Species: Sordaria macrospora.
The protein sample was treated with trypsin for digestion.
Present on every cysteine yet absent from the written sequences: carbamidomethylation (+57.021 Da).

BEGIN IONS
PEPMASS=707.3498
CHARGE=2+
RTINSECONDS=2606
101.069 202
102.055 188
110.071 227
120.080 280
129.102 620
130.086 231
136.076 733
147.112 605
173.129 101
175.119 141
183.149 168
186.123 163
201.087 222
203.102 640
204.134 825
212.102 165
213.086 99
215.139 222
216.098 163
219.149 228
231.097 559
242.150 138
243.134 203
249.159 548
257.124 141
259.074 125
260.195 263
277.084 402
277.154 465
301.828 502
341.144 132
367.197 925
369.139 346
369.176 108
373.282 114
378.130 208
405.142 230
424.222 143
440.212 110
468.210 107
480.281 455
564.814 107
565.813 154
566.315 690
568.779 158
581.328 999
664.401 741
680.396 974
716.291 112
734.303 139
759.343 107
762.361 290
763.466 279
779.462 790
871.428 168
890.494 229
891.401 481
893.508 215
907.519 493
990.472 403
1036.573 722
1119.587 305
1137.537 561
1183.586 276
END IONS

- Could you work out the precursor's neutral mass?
  Computed: 1412.685 Da. Method: (m/z − 1.00728) × 2.

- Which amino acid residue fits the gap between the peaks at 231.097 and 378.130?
  Measured gap 147.033 versus residue mass 147.035: a match to methionine (M) with oxidation.

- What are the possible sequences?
  TEM[Oxidation]EQVVTLYGK (confidence 99%)

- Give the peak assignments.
  * 102.055 = imm(E)
* 129.102 = y(1)-H2O
* 130.086 = y(1)-NH3
* 136.076 = imm(Y)
* 147.112 = y(1)
* 186.123 = y(2)-H2O
* 203.102 = a(2)
* 204.134 = y(2)
* 213.086 = b(2)-H2O
* 215.139 = internal TL
* 231.097 = b(2)
* 249.159 = internal LY-CO
* 259.074 = internal EM[Oxidation]-H2O
* 277.084 = internal EM[Oxidation]
* 277.154 = internal LY
* 367.197 = y(3)
* 378.130 = b(3)
* 405.142 = internal M[Oxidation]EQ
* 480.281 = y(4)
* 581.328 = y(5)
* 680.396 = y(6)
* 716.291 = b(6)-H2O
* 734.303 = b(6)
* 779.462 = y(7)
* 890.494 = y(8)-NH3
* 907.519 = y(8)
* 1036.573 = y(9)

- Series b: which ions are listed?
  b2, b3 and b6.

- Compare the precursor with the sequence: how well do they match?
  From the calculated m/z, 707.3501, an error of -0.5 ppm follows.